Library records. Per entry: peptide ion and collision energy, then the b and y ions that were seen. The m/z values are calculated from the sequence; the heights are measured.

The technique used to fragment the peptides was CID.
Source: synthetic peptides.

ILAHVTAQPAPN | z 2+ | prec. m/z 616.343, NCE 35
227.18 10 b2
298.21 10 b3
467.74 100 y9²⁺
503.26 74 y10²⁺
559.80 3 y11²⁺
797.42 4 y8
934.47 44 y9
1005.51 15 y10

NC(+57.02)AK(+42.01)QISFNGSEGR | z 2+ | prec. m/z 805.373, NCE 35
232.14 2 y2
275.08 8 b2
346.12 8 b3
361.18 3 y3
383.68 2 y7²⁺
422.70 2 b7²⁺
427.19 1 y8²⁺
448.22 4 y4
496.24 2 b8²⁺
505.24 16 y5
516.22 21 b4
553.26 3 b9²⁺
619.28 23 y6
632.82 3 y11²⁺
644.28 15 b5
668.34 1 y12²⁺
689.81 3 b12²⁺
748.35 11 y13²⁺
757.37 51 b6
766.35 25 y7
844.40 7 b7
853.38 100 y8
966.46 37 y9
991.47 6 b8
1094.52 42 y10
1105.51 10 b9
1162.53 3 b10
1249.56 3 b11
1264.63 14 y11
1335.67 10 y12
1378.61 6 b12
1435.63 2 b13

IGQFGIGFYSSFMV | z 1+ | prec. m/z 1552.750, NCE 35
483.23 1 y4
503.26 9 b5
570.26 6 y5
616.35 11 b6
673.37 5 b7
733.32 16 y6
820.44 36 b8
880.39 21 y7
937.41 75 y8
983.50 80 b9
1050.50 30 y9
1070.53 30 b10
1107.52 95 y10
1157.56 8 b11
1254.59 100 y11
1304.63 2 b12
1382.64 46 y12
1435.67 62 b13
1439.67 24 y13

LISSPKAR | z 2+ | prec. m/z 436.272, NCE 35
175.12 2 y1
227.18 17 b2
236.16 4 y4²⁺
246.16 2 y2
279.67 3 y5²⁺
314.21 12 b3
323.19 31 y6²⁺
374.25 2 y3
379.73 13 y7²⁺
401.24 2 b4
471.30 16 y4
558.34 10 y5
645.37 100 y6
697.42 2 b7
758.45 2 y7

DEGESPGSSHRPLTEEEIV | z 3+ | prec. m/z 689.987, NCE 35
231.17 1 y2
245.08 2 b2
431.14 1 b4
489.26 1 y4
615.23 2 b6
618.30 2 y5
655.34 1 y11²⁺
672.25 6 b7
675.31 2 b13²⁺
775.89 4 y14²⁺
790.35 2 b15²⁺
819.41 12 y15²⁺
854.87 4 b16²⁺
883.93 2 y16²⁺
912.44 38 y17²⁺
919.40 54 b17²⁺
975.94 63 b18²⁺
976.96 100 y18²⁺

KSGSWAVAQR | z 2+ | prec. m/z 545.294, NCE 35
175.12 8 y1
216.13 4 b2
303.18 5 y2
358.69 2 b7²⁺
360.19 3 b4
374.21 20 y3
409.22 2 y7²⁺
437.73 2 y8²⁺
458.24 3 b9²⁺
473.28 21 y4
481.25 5 y9²⁺
617.30 7 b6
716.37 14 b7
730.40 26 y6
787.41 6 b8
817.43 10 y7
874.45 42 y8
915.47 10 b9
961.48 100 y9

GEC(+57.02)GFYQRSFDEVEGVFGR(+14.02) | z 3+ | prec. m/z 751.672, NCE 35
246.16 4 y2
347.10 5 b3
389.22 2 y7²⁺
393.22 26 y3
404.12 1 b4
492.29 15 y4
499.71 2 b8²⁺
543.23 2 b9²⁺
549.31 86 y5
551.19 8 b5
584.79 2 y10²⁺
616.76 9 b10²⁺
628.30 1 y11²⁺
674.27 20 b11²⁺
678.36 100 y6
706.35 8 y12²⁺
714.26 6 b6
738.80 31 b12²⁺
770.38 22 y13²⁺
777.43 20 y7
788.33 92 b13²⁺
842.31 7 b7
851.91 31 y14²⁺
852.85 99 b14²⁺
881.36 20 b15²⁺
906.47 12 y8
925.45 12 y15²⁺
930.90 41 b16²⁺
953.96 35 y16²⁺
998.41 3 b8
1004.43 17 b17²⁺
1021.49 17 y9
1032.94 5 b18²⁺
1033.97 24 y17²⁺
1085.45 3 b9
1232.52 3 b10
1347.54 2 b11
1575.65 1 b13

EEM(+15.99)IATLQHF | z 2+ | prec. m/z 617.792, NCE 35
259.09 3 b2
303.15 17 y2
323.17 2 y5²⁺
406.13 6 b3
415.23 2 y7²⁺
431.20 18 y3
488.75 18 y8²⁺
519.21 6 b4
535.25 20 b9²⁺
544.29 75 y4
553.27 3 y9²⁺
590.25 19 b5
645.34 100 y5
691.30 6 b6
716.37 90 y6
804.38 4 b7
829.46 20 y7
932.44 2 b8
976.49 6 y8
1069.50 2 b9

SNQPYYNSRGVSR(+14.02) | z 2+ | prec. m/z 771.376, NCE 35
276.17 5 y2
330.14 8 b3
375.24 2 y3
395.22 2 y7²⁺
427.19 6 b4
432.26 22 y4
476.75 3 y8²⁺
555.75 3 b9²⁺
558.28 4 y9²⁺
584.26 1 b10²⁺
588.36 4 y5
590.26 9 b5
606.81 45 y10²⁺
633.80 2 b11²⁺
670.84 19 y11²⁺
675.39 9 y6
677.31 4 b12²⁺
727.86 5 y12²⁺
753.32 100 b6
789.43 2 y7
867.36 1 b7
952.50 6 y8
954.40 2 b8
1110.50 19 b9
1115.56 2 y9
1212.61 7 y10
1266.59 5 b11
1353.62 25 b12

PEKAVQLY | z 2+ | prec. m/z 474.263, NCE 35
182.08 39 y1
213.62 2 b4²⁺
227.10 13 b2
295.17 37 y2
327.18 5 b6²⁺
355.20 12 b3
361.22 36 y6²⁺
383.73 100 b7²⁺
423.22 19 y3
426.23 8 b4
522.29 2 y4
525.30 22 b5
593.33 3 y5
653.36 52 b6
721.42 24 y6
766.45 40 b7
850.47 8 y7

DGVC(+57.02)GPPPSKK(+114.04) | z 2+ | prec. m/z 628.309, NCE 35
261.16 23 y1
272.12 12 b3
335.70 1 y5²⁺
384.22 28 y6²⁺
389.25 10 y2
432.15 14 b4
476.28 4 y3
489.18 21 b5
492.75 86 y8²⁺
542.28 12 y9²⁺
570.80 80 y10²⁺
573.34 20 y4
586.23 6 b6
670.39 30 y5
683.28 5 b7
767.44 100 y6
780.33 1 b8
824.46 82 y7
867.37 7 b9
984.49 22 y8
995.46 24 b10

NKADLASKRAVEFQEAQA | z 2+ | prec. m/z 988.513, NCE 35
314.18 2 b3
429.21 8 b4
528.30 2 b10²⁺
542.29 5 b5
546.25 3 y5
613.33 7 b6
642.36 2 b12²⁺
682.35 2 y12²⁺
693.32 5 y6
700.36 3 b7
715.89 2 b13²⁺
774.41 5 y14²⁺
779.92 9 b14²⁺
822.36 4 y7
828.46 9 b8
831.93 3 y15²⁺
844.44 50 b15²⁺
867.44 12 y16²⁺
879.96 54 b16²⁺
921.43 3 y8
931.49 6 y17²⁺
943.99 100 b17²⁺
1055.60 3 b10
1148.57 13 y10
1154.66 22 b11
1276.66 4 y11
1283.71 22 b12
1363.70 13 y12
1430.78 12 b13
1434.73 8 y13
1547.82 14 y14
1558.83 4 b14
1662.84 4 y15
1687.88 2 b15
1733.88 2 y16
1758.91 2 b16

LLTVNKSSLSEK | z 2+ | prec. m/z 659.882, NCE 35
227.18 3 b2
276.16 1 y2
328.22 3 b3
363.19 5 y3
378.73 2 b7²⁺
389.72 2 y7²⁺
427.29 5 b4
446.74 8 y8²⁺
476.27 3 y4
478.79 2 b9²⁺
496.27 5 y9²⁺
541.33 2 b5
546.80 35 y10²⁺
563.30 8 y5
586.83 3 b11²⁺
603.34 19 y11²⁺
650.34 100 y6
669.43 4 b6
756.46 3 b7
778.43 3 y7
843.49 2 b8
892.47 24 y8
956.58 7 b9
991.54 7 y9
1043.61 2 b10
1092.59 12 y10
1172.65 4 b11

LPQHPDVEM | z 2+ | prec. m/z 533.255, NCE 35
211.14 2 b2
279.10 6 y2
344.67 3 b6²⁺
378.17 2 y3
394.21 7 b7²⁺
428.19 1 y7²⁺
458.73 100 b8²⁺
476.26 57 b4
573.31 1 b5
590.25 29 y5
688.34 9 b6
727.31 3 y6
787.41 42 b7
855.37 4 y7
916.45 49 b8
952.42 5 y8